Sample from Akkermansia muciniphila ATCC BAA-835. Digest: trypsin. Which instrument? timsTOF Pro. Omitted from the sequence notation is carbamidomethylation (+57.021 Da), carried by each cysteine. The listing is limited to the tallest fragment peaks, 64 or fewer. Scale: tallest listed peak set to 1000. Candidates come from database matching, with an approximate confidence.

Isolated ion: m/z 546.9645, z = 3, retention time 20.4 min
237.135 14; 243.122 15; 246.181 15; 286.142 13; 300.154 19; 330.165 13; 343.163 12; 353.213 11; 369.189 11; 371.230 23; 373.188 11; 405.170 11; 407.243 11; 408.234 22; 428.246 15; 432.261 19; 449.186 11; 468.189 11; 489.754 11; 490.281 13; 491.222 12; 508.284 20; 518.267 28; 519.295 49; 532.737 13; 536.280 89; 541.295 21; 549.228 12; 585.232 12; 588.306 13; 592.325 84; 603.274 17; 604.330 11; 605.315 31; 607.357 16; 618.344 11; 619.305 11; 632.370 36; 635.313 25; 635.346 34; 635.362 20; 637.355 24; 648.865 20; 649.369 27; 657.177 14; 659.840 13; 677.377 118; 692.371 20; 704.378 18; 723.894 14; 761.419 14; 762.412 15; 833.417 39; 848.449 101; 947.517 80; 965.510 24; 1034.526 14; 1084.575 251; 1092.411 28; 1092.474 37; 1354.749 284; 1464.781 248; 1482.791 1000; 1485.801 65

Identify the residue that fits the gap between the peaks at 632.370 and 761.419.
That is a gap of 129.049, so it matches glutamate (E) (residue mass 129.043).

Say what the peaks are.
{"y2+ +VK": 246.18, "y3+ +W": 432.26, "y4+ +S": 519.30, "y5+ +L": 632.37, "y6+ +E": 761.42, "y7+ +S": 848.45, "y8+ +V": 947.52, "y9+ +H": 1084.58, "y10++ +V": 592.33, "y11++ +L": 648.87, "y12++ +G": 677.38, "y13+ +E": 1482.79, "b3+ +GVE": 286.14, "b4+ +G": 343.16, "b7+ +LVH": 692.37, "y13-H2O+": 1464.78, "precursor-NH3+++": 541.30, "VH internal": 237.14, "EGL internal": 300.15, "SEL internal": 330.17, "SWV internal": 373.19, "y11++ 13C": 649.37}

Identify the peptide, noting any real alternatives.
GVEGLVHVSELSWVK (0.99)

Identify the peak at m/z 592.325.
For m/z 592.325, the assignment is y10++: the last 10 residues (VHVSELSWVK), charge 2+.

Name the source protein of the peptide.
30S ribosomal protein S1 (Amuc_0247, B2UME1), residues 293 to 307.

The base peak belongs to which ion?
m/z 1482.791 represents y13+, namely the last 13 residues (EGLVHVSELSWVK), charge 1+.

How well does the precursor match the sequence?
Expected m/z 546.9665; deviation -3.7 ppm.